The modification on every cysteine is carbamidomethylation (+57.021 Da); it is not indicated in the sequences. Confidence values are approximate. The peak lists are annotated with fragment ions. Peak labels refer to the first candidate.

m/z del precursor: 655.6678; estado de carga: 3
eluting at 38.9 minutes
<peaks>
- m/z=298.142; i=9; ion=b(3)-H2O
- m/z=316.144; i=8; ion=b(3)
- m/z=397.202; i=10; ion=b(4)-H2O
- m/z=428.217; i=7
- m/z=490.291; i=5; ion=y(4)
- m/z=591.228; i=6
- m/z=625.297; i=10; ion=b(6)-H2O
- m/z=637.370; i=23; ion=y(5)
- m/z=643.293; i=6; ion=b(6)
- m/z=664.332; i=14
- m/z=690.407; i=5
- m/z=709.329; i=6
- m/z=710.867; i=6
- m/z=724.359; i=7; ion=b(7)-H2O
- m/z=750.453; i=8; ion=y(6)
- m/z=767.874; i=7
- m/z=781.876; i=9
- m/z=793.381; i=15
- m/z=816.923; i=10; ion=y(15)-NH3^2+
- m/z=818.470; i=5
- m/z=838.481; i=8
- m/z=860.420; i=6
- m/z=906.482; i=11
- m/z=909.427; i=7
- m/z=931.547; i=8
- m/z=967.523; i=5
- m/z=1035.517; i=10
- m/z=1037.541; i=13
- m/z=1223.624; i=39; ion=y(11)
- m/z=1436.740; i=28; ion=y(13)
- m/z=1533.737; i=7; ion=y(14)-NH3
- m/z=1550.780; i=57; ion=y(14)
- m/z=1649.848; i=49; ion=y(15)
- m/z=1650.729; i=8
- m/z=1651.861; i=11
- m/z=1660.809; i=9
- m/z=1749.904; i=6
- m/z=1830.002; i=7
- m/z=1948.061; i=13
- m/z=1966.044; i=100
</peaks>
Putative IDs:
- ESVVNNVADAESIFTNKK (90%)
Modified residues: none
Backbone bonds with an ion: 8 of 17
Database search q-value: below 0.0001
Protein: Outer membrane receptor proteins, mostly Fe transport (SAMN05444388_101457, A0A1M5GKQ4)
Taxon: Flavobacterium johnsoniae
Order not shown by the fragments: E1-V3, A8-S12, T15-K18

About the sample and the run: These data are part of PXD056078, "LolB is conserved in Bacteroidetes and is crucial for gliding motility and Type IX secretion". Derived from Flavobacterium johnsoniae. Digest: trypsin. MS instrument: timsTOF Pro.